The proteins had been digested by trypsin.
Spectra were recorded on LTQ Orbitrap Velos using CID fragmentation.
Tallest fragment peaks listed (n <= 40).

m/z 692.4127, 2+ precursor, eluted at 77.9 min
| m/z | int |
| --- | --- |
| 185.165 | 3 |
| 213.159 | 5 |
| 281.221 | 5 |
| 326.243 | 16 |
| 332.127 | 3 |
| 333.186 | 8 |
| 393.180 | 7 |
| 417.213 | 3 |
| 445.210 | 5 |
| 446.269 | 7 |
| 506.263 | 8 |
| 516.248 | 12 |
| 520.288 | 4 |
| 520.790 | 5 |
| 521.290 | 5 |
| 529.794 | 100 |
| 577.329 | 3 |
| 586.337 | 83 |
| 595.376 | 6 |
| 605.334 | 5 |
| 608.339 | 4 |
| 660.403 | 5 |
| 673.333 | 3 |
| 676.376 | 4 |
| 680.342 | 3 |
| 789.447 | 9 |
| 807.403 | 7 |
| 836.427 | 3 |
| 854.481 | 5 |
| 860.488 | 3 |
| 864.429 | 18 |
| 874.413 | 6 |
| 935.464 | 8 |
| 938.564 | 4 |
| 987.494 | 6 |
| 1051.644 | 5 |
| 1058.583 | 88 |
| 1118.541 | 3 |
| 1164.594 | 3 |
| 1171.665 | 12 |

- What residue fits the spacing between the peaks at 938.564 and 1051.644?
  The step is 113.080; leucine or isoleucine (L/I) has residue mass 113.084 and matches it.

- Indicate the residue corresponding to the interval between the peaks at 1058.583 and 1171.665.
  Between the peaks lies a gap of 113.082, matching leucine or isoleucine (L/I), for which the residue mass is 113.084.

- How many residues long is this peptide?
  Residues: 13.

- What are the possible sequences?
  LVLPTAETIISAR - very high

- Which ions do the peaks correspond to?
  * 185.165 = a(2)
* 213.159 = b(2)
* 326.243 = b(3)
* 333.186 = y(3)
* 446.269 = y(4)
* 520.790 = y(10)-H2O 2+
* 521.290 = y(10)-NH3 2+
* 529.794 = y(10) 2+
* 577.329 = y(11)-H2O 2+
* 586.337 = y(11) 2+
* 595.376 = b(6)
* 660.403 = y(6)
* 789.447 = y(7)
* 860.488 = y(8)
* 938.564 = b(9)
* 1051.644 = b(10)
* 1058.583 = y(10)
* 1171.665 = y(11)

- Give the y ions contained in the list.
  y3, y4, y6, y7, y8, y10 and y11.

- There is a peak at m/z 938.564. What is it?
  That's b(9) at m/z 938.564, in other words the first 9 residues (LVLPTAETI), charge 1+.